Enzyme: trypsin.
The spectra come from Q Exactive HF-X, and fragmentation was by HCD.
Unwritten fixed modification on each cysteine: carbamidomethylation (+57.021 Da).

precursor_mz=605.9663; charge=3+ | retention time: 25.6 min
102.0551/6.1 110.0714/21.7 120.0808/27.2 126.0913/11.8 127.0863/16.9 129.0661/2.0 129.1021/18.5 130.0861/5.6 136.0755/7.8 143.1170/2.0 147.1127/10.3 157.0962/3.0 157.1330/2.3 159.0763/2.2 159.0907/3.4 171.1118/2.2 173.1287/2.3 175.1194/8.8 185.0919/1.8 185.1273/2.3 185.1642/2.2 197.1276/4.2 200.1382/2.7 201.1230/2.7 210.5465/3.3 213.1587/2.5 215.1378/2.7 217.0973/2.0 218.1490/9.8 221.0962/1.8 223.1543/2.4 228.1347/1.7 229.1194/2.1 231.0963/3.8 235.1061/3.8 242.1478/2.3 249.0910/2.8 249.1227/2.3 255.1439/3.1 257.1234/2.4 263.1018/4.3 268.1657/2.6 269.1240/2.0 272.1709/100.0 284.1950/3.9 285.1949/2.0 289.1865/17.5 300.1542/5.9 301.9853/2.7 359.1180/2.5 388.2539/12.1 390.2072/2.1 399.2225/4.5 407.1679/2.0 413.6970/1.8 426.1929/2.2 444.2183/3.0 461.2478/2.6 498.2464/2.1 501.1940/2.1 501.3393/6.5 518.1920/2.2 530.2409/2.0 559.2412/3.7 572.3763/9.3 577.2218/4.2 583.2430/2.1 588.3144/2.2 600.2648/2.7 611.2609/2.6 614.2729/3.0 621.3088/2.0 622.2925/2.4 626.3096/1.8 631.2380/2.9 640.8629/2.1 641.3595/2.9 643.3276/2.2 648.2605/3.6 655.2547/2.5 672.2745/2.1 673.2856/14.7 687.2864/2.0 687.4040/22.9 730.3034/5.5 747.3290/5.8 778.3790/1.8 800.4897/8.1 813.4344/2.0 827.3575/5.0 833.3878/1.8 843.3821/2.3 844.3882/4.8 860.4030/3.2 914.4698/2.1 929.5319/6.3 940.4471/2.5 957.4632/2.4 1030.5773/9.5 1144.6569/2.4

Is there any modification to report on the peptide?
Yes. Modification entry: acetylation on K10.

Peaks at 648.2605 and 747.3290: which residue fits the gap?
The gap comes to 99.0685. The residue that fits is valine (V), residue mass 99.0684.

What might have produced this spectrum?
1) FDENAAVILK(ac)NDGDPR, high

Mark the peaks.
imm E at 102.0551, imm F at 120.0808, imm K(ac)-NH3 at 126.0913, imm K(ac) at 143.1170, y1 at 175.1194, a2 at 235.1061, internal AAV at 242.1478, y2-NH3 at 255.1439, internal NAA at 257.1234, b2 at 263.1018, y2 at 272.1709, internal AVI at 284.1950, internal DEN at 359.1180, y4 at 444.2183, y5 at 559.2412, b5 at 577.2218, b6-NH3 at 631.2380, b6 at 648.2605, y6 at 673.2856, b7-NH3 at 730.3034, b7 at 747.3290, y7 at 843.3821, b8 at 860.4030

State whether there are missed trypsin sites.
No site was missed.